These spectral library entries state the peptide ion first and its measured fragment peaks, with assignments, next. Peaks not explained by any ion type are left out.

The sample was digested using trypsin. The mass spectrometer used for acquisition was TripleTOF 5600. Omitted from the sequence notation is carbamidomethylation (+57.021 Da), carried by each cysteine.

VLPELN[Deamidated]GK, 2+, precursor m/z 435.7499
129.102	17	y1-H2O
130.088	14	y1-NH3
185.166	36	a2
186.125	6	y2-H2O
199.109	20	internal PE-CO
204.135	20	y2
213.163	9	b2
227.104	28	internal PE
301.150	8	y3-H2O
302.135	5	y3-NH3
319.161	49	y3
329.676	30	y6++
340.190	9	internal LPE
414.236	9	y4-H2O
432.249	38	y4
455.217	25	internal PELN[Deamidated]
543.274	11	y5-H2O
561.294	21	y5
640.335	11	y6-H2O
658.341	100	y6
771.424	2	y7
Confidence: very strong

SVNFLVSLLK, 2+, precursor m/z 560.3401
120.080	9	immonium F
159.111	54	a2
187.107	17	b2
301.147	8	b3
373.276	9	y3
375.202	17	internal NFL
448.223	9	b4
460.318	34	y4
543.291	8	b5-H2O
672.466	43	y6
819.532	19	y7
916.550	9	y8-NH3
933.582	100	y8
Confidence: very strong

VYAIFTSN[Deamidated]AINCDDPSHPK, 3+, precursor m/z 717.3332
110.071	28	immonium H
120.080	22	immonium F
136.076	50	immonium Y
235.145	71	a2
244.164	51	y2
263.141	76	b2
334.178	73	b3
381.229	9	y3
419.268	18	a4
447.265	17	b4
468.263	9	y4
505.136	9	internal NCDD
565.301	100	y5
680.335	9	y6
728.315	15	y13++
778.830	22	y14++
852.366	75	y15++
908.917	28	y16++
944.442	59	y17++
955.394	15	y8
1069.437	48	y9
1081.553	6	b10
1182.513	25	y10
1253.573	25	y11
1368.587	15	y12
1437.594	6	y13-H2O
1455.614	12	y13
Confidence: very strong

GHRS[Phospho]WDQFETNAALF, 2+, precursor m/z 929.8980
351.190	1	b3
420.203	1	b4-H3PO4
606.286	1	b5-H3PO4
612.240	2	b9++
653.757	1	b10-H2O++
662.763	1	b10++
706.314	4	b12-H3PO4++
710.776	1	b11-H2O++
719.775	3	b11++
721.315	2	b6-H3PO4
741.825	3	b13-H3PO4++
782.299	2	b13-NH3++
819.298	4	b6
849.381	2	b7-H3PO4
880.922	4	precursor-H3PO4++
920.904	2	precursor-H2O++
921.388	3	precursor-NH3++
947.370	3	b7
996.438	1	b8-H3PO4
1094.411	3	b8
1125.484	2	b9-H3PO4
1223.473	4	b9
1306.517	2	b10-H2O
1509.585	9	b12
1580.629	12	b13
1595.740	2	b14-H3PO4
1675.688	1	b14-H2O
1693.702	10	b14
1858.796	100	precursor
Confidence: very strong